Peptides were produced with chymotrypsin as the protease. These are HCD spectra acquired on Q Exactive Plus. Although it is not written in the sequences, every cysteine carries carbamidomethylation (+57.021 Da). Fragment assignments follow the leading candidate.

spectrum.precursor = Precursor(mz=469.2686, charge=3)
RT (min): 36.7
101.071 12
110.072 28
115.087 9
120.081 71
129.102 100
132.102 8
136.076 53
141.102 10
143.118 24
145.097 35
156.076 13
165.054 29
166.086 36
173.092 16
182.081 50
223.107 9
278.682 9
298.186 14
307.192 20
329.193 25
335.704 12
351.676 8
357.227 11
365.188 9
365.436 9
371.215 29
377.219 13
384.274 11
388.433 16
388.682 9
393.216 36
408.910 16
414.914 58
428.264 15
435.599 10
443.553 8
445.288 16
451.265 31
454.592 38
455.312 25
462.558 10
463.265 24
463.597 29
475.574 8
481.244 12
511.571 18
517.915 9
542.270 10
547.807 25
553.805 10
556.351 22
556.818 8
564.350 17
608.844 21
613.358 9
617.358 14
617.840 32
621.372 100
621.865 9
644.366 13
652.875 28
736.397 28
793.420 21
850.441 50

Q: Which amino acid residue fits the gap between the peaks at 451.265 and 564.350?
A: Measured gap 113.085 versus residue mass 113.084: a match to leucine or isoleucine (L/I).

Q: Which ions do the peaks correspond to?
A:
- 621.372: y5+
- 136.076: Y immonium
- 182.081: y1+
- 850.441: y8+
- 393.216: b8++
- 145.097: a2+
- 451.265: y3+
- 463.597: precursor-NH3+++
- 652.875: y12++
- 736.397: y6+
- 329.193: b3+
- 547.807: b11-NH3++
- 455.312: int. ARVK
- 463.265: precursor-H2O+++
- 556.351: b5+
- 608.844: y11-NH3++
- 793.420: y7+
- 307.192: b6++
- 564.350: y4+
- 173.092: b2+
- 428.264: b4+
- 298.186: b6-H2O++
- 617.358: y11++
- 644.366: y12-NH3++
- 335.704: b7++
- 384.274: int. RVK
- 278.682: b5++

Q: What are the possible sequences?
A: {"TARVKGGDGIRIY": 0.99}

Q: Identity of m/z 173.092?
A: That's b2+ at m/z 173.092, in other words the first 2 residues (TA), charge 1+.

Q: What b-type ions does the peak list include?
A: b2, b3, b4, b5, b6, b7 and b8.

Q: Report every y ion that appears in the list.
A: y1, y3, y4, y5, y6, y7, y8, y11 and y12.